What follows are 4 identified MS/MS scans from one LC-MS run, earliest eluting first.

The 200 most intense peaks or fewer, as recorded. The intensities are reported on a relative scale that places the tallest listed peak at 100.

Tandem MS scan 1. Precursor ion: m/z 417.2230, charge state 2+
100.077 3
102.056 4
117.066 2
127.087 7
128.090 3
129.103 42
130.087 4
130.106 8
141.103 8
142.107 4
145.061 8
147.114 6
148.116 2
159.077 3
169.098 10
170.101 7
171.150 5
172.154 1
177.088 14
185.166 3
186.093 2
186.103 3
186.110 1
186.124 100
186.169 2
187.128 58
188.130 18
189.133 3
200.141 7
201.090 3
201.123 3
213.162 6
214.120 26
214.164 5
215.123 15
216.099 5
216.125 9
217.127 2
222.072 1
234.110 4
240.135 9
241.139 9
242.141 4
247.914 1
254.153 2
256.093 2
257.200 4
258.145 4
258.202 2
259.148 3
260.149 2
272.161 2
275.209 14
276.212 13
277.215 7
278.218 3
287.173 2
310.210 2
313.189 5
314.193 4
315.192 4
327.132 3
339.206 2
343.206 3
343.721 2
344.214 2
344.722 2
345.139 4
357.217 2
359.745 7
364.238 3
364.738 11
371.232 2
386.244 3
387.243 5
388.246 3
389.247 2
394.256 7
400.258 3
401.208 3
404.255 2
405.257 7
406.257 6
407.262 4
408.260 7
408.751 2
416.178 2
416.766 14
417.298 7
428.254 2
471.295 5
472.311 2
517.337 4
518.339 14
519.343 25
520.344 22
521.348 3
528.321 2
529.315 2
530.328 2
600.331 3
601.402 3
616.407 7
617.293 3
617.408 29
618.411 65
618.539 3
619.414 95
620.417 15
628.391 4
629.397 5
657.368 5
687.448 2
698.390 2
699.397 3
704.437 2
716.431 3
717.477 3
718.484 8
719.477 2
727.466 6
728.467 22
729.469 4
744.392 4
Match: AKSLAEGSA
Match probability: 0.90
Close rivals: -
Monoisotopic mass: 832.4290 Da
Precursor mass error: +2.9 ppm
Measured neutral mass: 832.431 Da
Marked peaks:
102.056,E immonium
159.077,y2-H2O
177.088,y2
200.141,b2
216.099,y3-H2O
234.110,y3
287.173,b3
345.139,y4-H2O
400.258,b4
471.295,b5
600.331,b6
657.368,b7
744.392,b8

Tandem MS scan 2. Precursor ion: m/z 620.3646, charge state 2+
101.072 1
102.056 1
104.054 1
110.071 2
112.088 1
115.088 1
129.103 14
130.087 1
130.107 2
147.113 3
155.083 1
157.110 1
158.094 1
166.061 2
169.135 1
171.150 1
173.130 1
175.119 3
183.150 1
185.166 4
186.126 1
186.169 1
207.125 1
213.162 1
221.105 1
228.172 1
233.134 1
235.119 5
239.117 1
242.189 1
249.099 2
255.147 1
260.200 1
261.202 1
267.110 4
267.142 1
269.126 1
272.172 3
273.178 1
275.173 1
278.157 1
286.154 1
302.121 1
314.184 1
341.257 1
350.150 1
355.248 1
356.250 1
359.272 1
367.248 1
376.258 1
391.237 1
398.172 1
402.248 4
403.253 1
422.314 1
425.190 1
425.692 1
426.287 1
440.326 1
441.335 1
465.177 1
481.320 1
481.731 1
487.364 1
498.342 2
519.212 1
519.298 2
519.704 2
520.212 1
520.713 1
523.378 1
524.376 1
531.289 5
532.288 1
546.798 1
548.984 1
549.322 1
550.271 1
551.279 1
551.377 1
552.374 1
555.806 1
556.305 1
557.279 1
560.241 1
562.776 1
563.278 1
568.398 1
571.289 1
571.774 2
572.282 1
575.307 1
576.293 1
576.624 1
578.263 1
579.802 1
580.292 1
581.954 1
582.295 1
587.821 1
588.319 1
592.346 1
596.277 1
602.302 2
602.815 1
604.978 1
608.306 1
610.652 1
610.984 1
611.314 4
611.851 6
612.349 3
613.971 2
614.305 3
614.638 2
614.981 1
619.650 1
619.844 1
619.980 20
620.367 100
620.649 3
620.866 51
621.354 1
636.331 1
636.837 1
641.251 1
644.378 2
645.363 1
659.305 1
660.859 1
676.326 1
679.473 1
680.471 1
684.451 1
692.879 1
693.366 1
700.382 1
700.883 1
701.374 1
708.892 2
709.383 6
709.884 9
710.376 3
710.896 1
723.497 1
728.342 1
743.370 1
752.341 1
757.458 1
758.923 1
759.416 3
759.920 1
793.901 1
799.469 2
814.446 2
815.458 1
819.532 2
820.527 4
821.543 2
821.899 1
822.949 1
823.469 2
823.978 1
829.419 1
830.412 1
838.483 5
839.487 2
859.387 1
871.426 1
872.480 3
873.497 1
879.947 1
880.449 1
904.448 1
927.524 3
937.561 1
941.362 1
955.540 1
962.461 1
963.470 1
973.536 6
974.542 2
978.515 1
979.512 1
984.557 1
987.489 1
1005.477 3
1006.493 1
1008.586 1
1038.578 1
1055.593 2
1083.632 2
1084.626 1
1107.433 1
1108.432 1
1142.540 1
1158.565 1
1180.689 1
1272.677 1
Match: RVAVPVTDVAGR
Match probability: 0.90
Close rivals: -
Monoisotopic mass: 1238.7095 Da
Precursor mass error: +4.1 ppm
Measured neutral mass: 1238.715 Da
Marked peaks:
112.088,R-NH3 immonium
157.110,y1-H2O
158.094,y1-NH3
175.119,y1
286.154,y3-NH3
402.248,y4
403.253,y4 M+1
426.287,b4
611.851,precursor-NH3 2+
612.349,precursor-NH3 2+ M+1
620.367,precursor 2+
620.866,precursor 2+ M+1
814.446,y8
838.483,b8
839.487,b8 M+1
937.561,b9
984.557,y10
1008.586,b10
1083.632,y11
1084.626,y11 M+1

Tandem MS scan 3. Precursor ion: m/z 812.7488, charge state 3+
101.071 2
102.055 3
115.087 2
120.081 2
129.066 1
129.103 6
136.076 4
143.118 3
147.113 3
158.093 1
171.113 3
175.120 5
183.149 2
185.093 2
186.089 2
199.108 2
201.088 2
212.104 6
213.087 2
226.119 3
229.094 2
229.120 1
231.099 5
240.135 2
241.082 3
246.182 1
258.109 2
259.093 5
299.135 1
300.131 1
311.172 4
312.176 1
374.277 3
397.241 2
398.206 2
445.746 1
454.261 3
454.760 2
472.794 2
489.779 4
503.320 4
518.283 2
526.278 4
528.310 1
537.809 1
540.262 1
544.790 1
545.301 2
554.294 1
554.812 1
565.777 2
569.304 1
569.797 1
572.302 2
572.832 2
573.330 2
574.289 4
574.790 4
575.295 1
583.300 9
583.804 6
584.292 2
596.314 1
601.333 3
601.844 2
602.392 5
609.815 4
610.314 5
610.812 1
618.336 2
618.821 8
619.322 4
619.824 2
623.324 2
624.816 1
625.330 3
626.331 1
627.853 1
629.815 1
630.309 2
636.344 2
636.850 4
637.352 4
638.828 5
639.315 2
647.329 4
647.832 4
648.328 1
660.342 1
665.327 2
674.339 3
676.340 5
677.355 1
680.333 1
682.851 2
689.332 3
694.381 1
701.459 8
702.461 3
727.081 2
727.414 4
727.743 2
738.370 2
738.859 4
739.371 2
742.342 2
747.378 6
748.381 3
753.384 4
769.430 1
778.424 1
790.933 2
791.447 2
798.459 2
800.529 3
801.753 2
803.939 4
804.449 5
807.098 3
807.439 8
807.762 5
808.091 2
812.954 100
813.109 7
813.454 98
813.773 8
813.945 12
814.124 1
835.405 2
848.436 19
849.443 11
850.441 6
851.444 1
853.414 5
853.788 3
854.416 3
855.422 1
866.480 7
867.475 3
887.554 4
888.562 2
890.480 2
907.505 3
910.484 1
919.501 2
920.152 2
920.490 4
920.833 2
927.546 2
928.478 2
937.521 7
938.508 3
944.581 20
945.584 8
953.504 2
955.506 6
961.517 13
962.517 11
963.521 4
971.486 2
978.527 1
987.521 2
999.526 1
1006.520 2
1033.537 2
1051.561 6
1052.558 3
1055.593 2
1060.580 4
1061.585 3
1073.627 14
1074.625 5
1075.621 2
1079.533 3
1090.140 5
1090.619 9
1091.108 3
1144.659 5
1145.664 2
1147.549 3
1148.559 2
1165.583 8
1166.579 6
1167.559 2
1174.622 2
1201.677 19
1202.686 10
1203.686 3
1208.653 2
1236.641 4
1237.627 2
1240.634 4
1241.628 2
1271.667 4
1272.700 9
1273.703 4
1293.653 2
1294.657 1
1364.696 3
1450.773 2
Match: TPFKEYSPQSPNVITAMQLER
Match probability: 0.99
Close rivals: -
Monoisotopic mass: 2435.2155 Da
Precursor mass error: +3.7 ppm
Measured neutral mass: 2435.225 Da
Marked peaks:
101.071,Q immonium
102.055,E immonium
120.081,F immonium
136.076,Y immonium
158.093,y1-NH3
171.113,a2
175.120,y1
199.108,b2
545.301,y4
636.344,y11 2+
676.340,y5
738.370,b13 2+
747.378,y6
748.381,y6 M+1
835.405,b7-H2O
848.436,y7
849.443,y7 M+1
850.441,y7 M+2
851.444,y7 M+3
853.414,b7
854.416,b7 M+1
855.422,b7 M+2
961.517,y8
962.517,y8 M+1
963.521,y8 M+2
1060.580,y9
1061.585,y9 M+1
1147.549,b10-H2O
1148.559,b10-H2O M+1
1174.622,y10
1271.667,y11

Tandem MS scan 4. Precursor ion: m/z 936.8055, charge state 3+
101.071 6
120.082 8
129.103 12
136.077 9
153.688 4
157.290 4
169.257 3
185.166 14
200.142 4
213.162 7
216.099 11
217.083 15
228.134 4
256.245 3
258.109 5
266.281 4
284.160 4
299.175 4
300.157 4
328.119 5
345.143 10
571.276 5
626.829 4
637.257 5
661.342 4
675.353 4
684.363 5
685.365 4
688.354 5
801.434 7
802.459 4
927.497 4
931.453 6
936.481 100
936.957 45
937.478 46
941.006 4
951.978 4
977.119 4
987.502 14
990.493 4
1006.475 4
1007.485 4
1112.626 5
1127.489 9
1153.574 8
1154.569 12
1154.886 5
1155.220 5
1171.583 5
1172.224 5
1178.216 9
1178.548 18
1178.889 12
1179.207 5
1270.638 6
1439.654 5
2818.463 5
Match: VLGDTTTLADPSVVAQIKEQYESQES
Match probability: 0.90
Close rivals: -
Monoisotopic mass: 2807.3713 Da
Precursor mass error: +8.3 ppm
Measured neutral mass: 2807.395 Da
Marked peaks:
101.071,Q immonium
136.077,Y immonium
185.166,a2
213.162,b2
217.083,y2-H2O
284.160,int PSV
300.157,int LAD
345.143,y3-H2O
688.354,b7
801.434,b8
987.502,b10
1127.489,y9
1153.574,b12-H2O
1171.583,b12
1270.638,b13
1439.654,y12

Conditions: The analysed material came from Desulfofundulus sp. TPOSR. Sample details: strain: TPOSR (DSM 110707); genome: GCF_011393055.1; material: cells; treatment: lactate (20 mM) as electron donor; time: mid-exponential phase. Proteins were proteolysed with trypsin. Fragmentation was carried out by HCD, with Orbitrap Exploris 480 as the instrument.